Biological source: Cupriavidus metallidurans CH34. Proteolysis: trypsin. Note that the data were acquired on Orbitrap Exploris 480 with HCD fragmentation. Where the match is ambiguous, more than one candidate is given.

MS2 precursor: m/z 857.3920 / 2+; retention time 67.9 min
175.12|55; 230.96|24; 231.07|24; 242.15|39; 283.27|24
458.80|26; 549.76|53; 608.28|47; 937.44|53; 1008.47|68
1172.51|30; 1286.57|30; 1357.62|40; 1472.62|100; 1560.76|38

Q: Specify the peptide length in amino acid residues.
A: Residues: 15.

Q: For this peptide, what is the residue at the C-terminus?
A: Arginine, symbol R.

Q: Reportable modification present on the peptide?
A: No modification to report.

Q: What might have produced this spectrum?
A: IQDADYATEVSNMTR (firm, 99%)

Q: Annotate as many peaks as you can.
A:
1472.62	y(13)
1008.47	y(9)
175.12	y(1)
937.44	y(8)
608.28	y(5)
1357.62	y(12)
242.15	b(2)
1286.57	y(11)

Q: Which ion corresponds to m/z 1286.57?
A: The signal at m/z 1286.57 is annotated y(11): the last 11 residues (DYATEVSNMTR), charge 1+.